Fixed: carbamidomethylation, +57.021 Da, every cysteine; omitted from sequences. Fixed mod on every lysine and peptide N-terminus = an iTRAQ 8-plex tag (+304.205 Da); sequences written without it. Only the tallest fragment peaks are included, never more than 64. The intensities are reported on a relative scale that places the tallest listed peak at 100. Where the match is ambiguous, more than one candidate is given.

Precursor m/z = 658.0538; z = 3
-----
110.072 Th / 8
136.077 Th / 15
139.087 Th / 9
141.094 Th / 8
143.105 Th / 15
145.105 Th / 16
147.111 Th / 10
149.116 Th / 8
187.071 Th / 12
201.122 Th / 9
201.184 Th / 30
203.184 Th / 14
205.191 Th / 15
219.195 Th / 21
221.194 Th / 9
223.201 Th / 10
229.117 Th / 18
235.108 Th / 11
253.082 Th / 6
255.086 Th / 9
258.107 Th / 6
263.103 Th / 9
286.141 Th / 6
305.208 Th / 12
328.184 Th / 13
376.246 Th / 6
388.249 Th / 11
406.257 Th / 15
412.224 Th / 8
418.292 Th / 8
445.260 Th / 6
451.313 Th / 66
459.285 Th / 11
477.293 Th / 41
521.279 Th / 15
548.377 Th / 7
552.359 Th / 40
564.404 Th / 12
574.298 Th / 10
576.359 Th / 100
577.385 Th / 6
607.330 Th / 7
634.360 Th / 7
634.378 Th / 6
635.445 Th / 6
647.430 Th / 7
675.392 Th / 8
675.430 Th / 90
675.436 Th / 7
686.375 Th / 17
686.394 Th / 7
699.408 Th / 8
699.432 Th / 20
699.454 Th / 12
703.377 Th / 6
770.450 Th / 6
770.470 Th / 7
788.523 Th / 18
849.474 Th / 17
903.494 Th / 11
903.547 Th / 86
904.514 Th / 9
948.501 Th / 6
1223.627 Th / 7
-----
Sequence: TAVVIDLGEAFTK
Probability: 99%
Modified residues: only the fixed ones
Formula: C76[13C]14H150N20[15N]2O26
Calculated monoisotopic mass: 1971.1502 Da
Precursor error: -5.4 ppm
Intensity explained: 46%
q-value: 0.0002
Protein match: Actin related protein 10 (ACTR10, A0ABI7XXD6)
Position in protein: 14-26
Measured neutral mass: 1971.140 Da
Peak annotations:
-----
110.072 Th / 8 none
136.077 Th / 15 none
139.087 Th / 9 none
141.094 Th / 8 none
143.105 Th / 15 none
145.105 Th / 16 none
147.111 Th / 10 none
149.116 Th / 8 none
187.071 Th / 12 int. GE
201.122 Th / 9 int. ID-CO
201.184 Th / 30 none
203.184 Th / 14 none
205.191 Th / 15 none
219.195 Th / 21 none
221.194 Th / 9 none
223.201 Th / 10 none
229.117 Th / 18 int. ID
235.108 Th / 11 none
253.082 Th / 6 none
255.086 Th / 9 none
258.107 Th / 6 int. GEA
263.103 Th / 9 none
286.141 Th / 6 int. DLG
305.208 Th / 12 none
328.184 Th / 13 int. VID
376.246 Th / 6 none
388.249 Th / 11 none
406.257 Th / 15 b(1)
412.224 Th / 8 none
418.292 Th / 8 none
445.260 Th / 6 none
451.313 Th / 66 y(1)
459.285 Th / 11 b(2)-H2O
477.293 Th / 41 b(2)
521.279 Th / 15 none
548.377 Th / 7 a(3)
552.359 Th / 40 y(2)
564.404 Th / 12 none
574.298 Th / 10 none
576.359 Th / 100 b(3)
577.385 Th / 6 none
607.330 Th / 7 none
634.360 Th / 7 none
634.378 Th / 6 none
635.445 Th / 6 none
647.430 Th / 7 none
675.392 Th / 8 none
675.430 Th / 90 none
675.436 Th / 7 b(4)
686.375 Th / 17 none
686.394 Th / 7 none
699.408 Th / 8 none
699.432 Th / 20 y(3)
699.454 Th / 12 none
703.377 Th / 6 none
770.450 Th / 6 none
770.470 Th / 7 y(4)
788.523 Th / 18 b(5)
849.474 Th / 17 none
903.494 Th / 11 none
903.547 Th / 86 b(6)
904.514 Th / 9 none
948.501 Th / 6 none
1223.627 Th / 7 none
-----

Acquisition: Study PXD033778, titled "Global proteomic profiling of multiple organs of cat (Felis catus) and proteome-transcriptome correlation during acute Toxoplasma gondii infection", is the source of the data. Sample source (organism): Felis catus. Experimental condition: time: 7 days post-infection. The peptides result from digestion with trypsin. Analysis was carried out on TripleTOF 5600.